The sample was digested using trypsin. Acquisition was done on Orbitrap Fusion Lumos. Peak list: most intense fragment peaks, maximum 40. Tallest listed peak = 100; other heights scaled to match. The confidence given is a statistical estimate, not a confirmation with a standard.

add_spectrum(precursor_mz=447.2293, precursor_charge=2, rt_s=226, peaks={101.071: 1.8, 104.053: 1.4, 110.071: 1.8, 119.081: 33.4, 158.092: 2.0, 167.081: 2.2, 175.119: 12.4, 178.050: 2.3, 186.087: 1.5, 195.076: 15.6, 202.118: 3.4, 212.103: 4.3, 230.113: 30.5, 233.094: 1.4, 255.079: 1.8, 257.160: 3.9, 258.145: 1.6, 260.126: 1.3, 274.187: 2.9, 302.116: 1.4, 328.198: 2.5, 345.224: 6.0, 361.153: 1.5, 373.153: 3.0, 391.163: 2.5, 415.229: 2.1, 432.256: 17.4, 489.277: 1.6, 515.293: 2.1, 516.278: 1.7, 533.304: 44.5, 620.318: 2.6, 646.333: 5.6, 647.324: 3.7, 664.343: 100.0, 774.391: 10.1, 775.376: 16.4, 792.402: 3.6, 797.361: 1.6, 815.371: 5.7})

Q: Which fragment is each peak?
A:
101.071  imm Q
104.053  imm M
158.092  y1-NH3
175.119  y1
202.118  a2
212.103  b2-H2O
230.113  b2
233.094  int(MT)
257.160  y2-NH3
258.145  int(SAV)
274.187  y2
328.198  y3-NH3
345.224  y3
361.153  b3
391.163  int(MTSA)
415.229  y4-NH3
432.256  y4
515.293  y5-H2O
516.278  y5-NH3
533.304  y5
646.333  y6-H2O
664.343  y6
774.391  y7-H2O
775.376  y7-NH3
792.402  y7

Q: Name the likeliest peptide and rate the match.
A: {"TQMTSAVR": "99%"}